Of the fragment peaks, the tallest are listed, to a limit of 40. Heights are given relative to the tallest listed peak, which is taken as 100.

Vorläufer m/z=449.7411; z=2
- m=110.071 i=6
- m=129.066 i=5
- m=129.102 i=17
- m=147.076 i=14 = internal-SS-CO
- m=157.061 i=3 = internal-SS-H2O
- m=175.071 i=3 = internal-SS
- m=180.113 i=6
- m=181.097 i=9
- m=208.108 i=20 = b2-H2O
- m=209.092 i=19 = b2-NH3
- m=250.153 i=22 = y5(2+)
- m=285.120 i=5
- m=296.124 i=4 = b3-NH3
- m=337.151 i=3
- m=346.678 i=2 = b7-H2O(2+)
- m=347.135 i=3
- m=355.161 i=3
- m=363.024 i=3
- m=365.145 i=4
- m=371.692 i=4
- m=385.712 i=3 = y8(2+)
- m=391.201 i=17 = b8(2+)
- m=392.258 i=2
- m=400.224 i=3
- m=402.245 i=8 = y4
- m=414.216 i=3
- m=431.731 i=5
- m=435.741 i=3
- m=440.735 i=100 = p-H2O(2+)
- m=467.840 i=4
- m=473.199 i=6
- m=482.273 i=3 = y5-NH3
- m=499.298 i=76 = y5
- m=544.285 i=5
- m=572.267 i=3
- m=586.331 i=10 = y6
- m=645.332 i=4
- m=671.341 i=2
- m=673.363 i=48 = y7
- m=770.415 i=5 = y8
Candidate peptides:
1. QPSSPGRAV (confidence 60%)
2. QPSSPRQV (confidence 40%)

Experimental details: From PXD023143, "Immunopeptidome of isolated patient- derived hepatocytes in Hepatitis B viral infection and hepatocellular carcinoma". This one is from Homo sapiens. The analysis was done without digesting the sample with a protease. Instrument: Orbitrap Fusion Lumos; fragmentation: HCD.